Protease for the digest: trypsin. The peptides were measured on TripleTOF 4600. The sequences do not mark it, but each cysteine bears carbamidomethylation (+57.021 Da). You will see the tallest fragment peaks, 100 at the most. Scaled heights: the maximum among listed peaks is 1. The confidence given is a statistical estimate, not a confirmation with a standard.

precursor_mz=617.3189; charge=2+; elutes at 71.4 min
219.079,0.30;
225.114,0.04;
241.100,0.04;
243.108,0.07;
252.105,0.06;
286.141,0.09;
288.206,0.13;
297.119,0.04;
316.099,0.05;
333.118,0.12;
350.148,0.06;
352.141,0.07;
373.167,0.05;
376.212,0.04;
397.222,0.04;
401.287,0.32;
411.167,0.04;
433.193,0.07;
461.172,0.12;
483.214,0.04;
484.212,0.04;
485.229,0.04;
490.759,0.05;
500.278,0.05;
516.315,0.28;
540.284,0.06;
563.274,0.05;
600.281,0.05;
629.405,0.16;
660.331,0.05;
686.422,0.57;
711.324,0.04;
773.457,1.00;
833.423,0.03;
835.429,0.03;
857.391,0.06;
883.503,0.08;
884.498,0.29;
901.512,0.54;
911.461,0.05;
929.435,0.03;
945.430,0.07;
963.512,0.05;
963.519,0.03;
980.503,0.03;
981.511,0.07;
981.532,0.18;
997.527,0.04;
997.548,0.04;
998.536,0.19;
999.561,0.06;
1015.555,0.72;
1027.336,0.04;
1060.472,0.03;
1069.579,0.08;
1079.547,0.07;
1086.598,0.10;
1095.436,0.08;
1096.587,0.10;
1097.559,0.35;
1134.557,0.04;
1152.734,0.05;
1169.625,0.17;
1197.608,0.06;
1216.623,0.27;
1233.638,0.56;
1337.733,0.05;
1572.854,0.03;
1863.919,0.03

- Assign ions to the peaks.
  219.079 = b2, 243.108 = internal NQ, 286.141 = internal GLD, 288.206 = y2, 316.099 = b3-NH3, 333.118 = b3, 401.287 = y3, 461.172 = b4, 484.212 = b5-CH4SO, 516.315 = y4, 629.405 = y5, 686.422 = y6, 773.457 = y7, 883.503 = y8-H2O, 884.498 = y8-NH3, 901.512 = y8, 997.548 = y9-H2O, 998.536 = y9-NH3, 1015.555 = y9, 1069.579 = y10-NH3, 1086.598 = y10

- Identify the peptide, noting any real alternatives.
  M(+15.99)ANQSGLDIIR
Match probability: 99%
Next best: none